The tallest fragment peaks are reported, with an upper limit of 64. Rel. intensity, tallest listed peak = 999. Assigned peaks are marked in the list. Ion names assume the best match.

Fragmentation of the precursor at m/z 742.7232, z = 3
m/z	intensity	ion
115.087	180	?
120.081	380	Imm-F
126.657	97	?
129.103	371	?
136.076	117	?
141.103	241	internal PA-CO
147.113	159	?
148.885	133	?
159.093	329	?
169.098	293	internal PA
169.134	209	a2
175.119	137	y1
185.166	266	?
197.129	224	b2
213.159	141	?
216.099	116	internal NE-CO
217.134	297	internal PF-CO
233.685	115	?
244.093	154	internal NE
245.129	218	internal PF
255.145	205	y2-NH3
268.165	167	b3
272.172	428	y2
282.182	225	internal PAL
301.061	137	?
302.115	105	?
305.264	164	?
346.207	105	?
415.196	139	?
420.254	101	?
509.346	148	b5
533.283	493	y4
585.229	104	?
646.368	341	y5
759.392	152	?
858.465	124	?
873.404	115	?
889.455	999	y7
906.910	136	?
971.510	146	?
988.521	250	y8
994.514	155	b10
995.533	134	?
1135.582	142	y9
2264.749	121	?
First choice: VPALKPADDSPFVNEIFNPR
How sure: very strong
Chemical formula: C102H156N26O30 | Calculated monoisotopic mass: 2225.1481 Da | Intensity explained: 61% | Bond coverage: 11 of 19 | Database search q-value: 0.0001 | Protein match: Lysine/ornithine N-monooxygenase (pvdA, Q0K0K9) | Position in protein: 252-271 | Taxon: Cupriavidus necator | Measured neutral mass: 2225.148 Da

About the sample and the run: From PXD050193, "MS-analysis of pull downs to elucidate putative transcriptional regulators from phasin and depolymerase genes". Organism: Cupriavidus necator H16. Experimental condition: strain: Re2058/pCB113 (derived from H16); material: promoter pull-down eluate from crude protein extract; medium: mineral salts medium with canola oil and urea; treatment: promoter DNA pull-down. Proteins were cut into peptides with trypsin. Instrument = Q Exactive HF. These are deconvoluted peaks, so an ion of higher charge, the precursor included, can appear at its 1+ m/z.